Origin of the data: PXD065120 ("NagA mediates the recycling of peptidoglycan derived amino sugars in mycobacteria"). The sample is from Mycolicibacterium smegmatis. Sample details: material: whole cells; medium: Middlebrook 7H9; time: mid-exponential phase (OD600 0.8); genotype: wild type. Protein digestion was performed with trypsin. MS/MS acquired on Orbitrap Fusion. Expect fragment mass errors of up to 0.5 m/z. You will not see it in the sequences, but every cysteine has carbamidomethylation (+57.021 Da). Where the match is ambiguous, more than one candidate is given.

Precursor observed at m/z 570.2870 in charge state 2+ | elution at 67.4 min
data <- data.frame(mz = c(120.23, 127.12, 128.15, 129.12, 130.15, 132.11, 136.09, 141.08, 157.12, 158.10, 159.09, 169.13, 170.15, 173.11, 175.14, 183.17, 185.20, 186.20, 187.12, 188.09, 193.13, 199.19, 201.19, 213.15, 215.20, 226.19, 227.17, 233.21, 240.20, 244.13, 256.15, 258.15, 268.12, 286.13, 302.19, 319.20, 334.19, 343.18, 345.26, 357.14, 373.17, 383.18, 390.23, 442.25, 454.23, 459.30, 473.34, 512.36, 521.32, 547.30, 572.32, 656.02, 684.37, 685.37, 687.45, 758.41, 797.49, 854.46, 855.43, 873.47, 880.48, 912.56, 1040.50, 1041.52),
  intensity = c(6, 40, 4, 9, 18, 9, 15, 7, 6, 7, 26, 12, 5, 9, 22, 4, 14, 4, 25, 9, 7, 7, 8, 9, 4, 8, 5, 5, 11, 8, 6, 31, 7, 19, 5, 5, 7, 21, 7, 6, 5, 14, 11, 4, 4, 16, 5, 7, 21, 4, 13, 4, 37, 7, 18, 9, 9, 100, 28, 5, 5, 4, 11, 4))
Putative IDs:
1) VWGLYMAGSR: near certain, 99%
PTMs: none
Molecular formula: C52H78N14O13S
Calculated monoisotopic mass: 1138.5593 Da
Explained intensity: 52%
Bond coverage: 8 of 9
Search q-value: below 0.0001
Neutral mass: 1138.559 Da
Residues the ladder does not order: G8-S9
Ion assignments: imm. Y = 136.09, y1-H2O = 157.12, y1-NH3 = 158.10, imm. W = 159.09, y1 = 175.14, y2-H2O = 244.13, a2 = 258.15, b2-H2O = 268.12, b2 = 286.13, y3-NH3 = 302.19, y3 = 319.20, b3 = 343.18, y4-NH3 = 373.17, y4 = 390.23, y5 = 521.32, y6 = 684.37, y6 M+1 = 685.37, y7 = 797.49, y8 = 854.46, y8 M+1 = 855.43, y9 = 1040.50, y9 M+1 = 1041.52